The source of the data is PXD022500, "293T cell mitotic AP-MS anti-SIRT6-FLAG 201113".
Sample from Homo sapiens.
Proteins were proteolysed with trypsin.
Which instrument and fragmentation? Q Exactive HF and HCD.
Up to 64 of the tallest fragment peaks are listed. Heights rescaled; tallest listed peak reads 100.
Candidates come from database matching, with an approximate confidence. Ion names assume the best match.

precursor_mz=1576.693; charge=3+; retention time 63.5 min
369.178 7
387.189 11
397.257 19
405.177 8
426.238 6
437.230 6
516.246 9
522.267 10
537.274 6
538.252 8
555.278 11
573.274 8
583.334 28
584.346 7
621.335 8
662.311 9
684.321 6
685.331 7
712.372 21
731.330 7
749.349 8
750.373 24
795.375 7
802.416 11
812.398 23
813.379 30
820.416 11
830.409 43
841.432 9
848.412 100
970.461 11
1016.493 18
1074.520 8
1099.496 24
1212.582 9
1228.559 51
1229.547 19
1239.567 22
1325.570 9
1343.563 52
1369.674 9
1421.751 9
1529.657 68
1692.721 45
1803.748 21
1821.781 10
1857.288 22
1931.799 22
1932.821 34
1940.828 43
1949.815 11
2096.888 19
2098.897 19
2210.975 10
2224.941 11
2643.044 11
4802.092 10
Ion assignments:
| m/z | ion |
|---|---|
| 397.257 | y(3) |
| 583.334 | y(4) |
| 712.372 | y(5) |
| 841.432 | y(6) |
| 970.461 | y(7) |
| 1099.496 | y(8) |
| 1228.559 | y(9) |
| 1343.563 | y(10) |
| 1529.657 | y(11) |
| 1692.721 | y(12) |
| 1949.815 | y(14) |
| 2096.888 | y(15) |
| 2224.941 | y(16) |
| 1940.828 | y(32)++ |
| 387.189 | b(3) |
| 662.311 | b(5) |
| 749.349 | b(6) |
| 848.412 | b(7) |
| 1016.493 | b(9) |
| 537.274 | b(10)++ |
| 1369.674 | b(14) |
| 685.331 | b(14)++ |
| 1325.570 | y(10)-H2O |
| 1803.748 | y(13)-NH3 |
| 1931.799 | y(14)-H2O |
| 1932.821 | y(14)-NH3 |
| 369.178 | b(3)-H2O |
| 516.246 | b(4)-H2O |
| 731.330 | b(6)-H2O |
| 830.409 | b(7)-H2O |
| 820.416 | a(7) |
| 405.177 | int. EFQ |
| 437.230 | int. WHL |
Top hit: EKEFQSVPAGPAGAVESC(cam)EIC(cam)QEQFEQYWDEEEEEWHLK, high
Modified residues: carbamidomethylation on C18 and carbamidomethylation on C21; Formula: C207H295N51O73S2; Calculated monoisotopic mass: 4727.0381 Da; Intensity explained: 71%; Precursor neutral mass: 4727.057 Da